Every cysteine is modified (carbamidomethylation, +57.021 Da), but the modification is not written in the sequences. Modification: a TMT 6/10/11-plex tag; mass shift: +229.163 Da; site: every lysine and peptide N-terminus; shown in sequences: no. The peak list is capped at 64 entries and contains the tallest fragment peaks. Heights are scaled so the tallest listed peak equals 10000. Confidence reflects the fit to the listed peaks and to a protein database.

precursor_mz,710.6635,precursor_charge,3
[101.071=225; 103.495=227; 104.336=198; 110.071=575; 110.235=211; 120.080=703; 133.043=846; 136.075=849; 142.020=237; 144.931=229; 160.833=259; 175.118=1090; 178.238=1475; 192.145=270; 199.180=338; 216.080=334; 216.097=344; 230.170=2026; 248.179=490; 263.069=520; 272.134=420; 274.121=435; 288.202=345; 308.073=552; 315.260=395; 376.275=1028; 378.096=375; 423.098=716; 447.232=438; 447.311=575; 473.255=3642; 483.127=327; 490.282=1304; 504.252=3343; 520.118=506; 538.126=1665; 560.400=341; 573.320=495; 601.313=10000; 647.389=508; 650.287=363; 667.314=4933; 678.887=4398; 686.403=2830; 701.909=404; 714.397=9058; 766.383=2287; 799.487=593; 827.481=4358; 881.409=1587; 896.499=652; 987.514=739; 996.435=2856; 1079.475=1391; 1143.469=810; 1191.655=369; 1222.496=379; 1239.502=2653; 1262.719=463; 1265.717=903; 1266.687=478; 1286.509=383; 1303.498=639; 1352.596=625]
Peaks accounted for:
m/z 175.118: y1 +R
m/z 447.232: y4 +GTN
m/z 504.252: y5 +G
m/z 667.314: y6 +Y
m/z 766.383: y7 +V
m/z 881.409: y8 +D
m/z 996.435: y9 +D
m/z 1143.469: y10 +M(ox)
m/z 1303.498: y11 +C
m/z 473.255: b3 +AGD
m/z 601.313: b4 +Q
m/z 714.397: b5 +I
m/z 827.481: b6 +I
m/z 987.514: b7 +C
m/z 272.134: y2-NH3
m/z 650.287: y6-NH3
m/z 1079.475: y10-CH4SO
m/z 1239.502: y11-CH4SO
m/z 573.320: a4
m/z 686.403: a5
m/z 799.487: a6
m/z 216.097: internal TN
m/z 263.069: internal M(ox)D
m/z 274.121: internal IC
m/z 308.073: internal CM(ox)
m/z 378.096: internal M(ox)DD
m/z 423.098: internal CM(ox)D
m/z 538.126: internal CM(ox)DD
m/z 101.071: imm. Q
m/z 133.043: imm. C(cam)
m/z 136.075: imm. Y
m/z 230.170: whole tag
Leading candidate: AGDQIICM(ox)DDVYGGTNR, 99%
Modifications: oxidation on M8
Elemental formula: C84[13C]4H141N24[15N]O32S2
Matched intensity: 76%
Cleavages seen: 12 of 16
Source protein: Cystathionine gamma-lyase (CTH, A0ABI7Y2U1)
Residues: 103-119
Species: Felis catus
Precursor neutral mass: 2128.969 Da
Residues the ladder does not order: A1-D3, G14-N16

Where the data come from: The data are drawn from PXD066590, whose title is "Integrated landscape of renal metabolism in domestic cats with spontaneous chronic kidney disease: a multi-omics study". The sample derives from Felis catus. Sample details: material: kidney cortex. Cleavage enzyme: trypsin. The measurements were made on Orbitrap Fusion Lumos.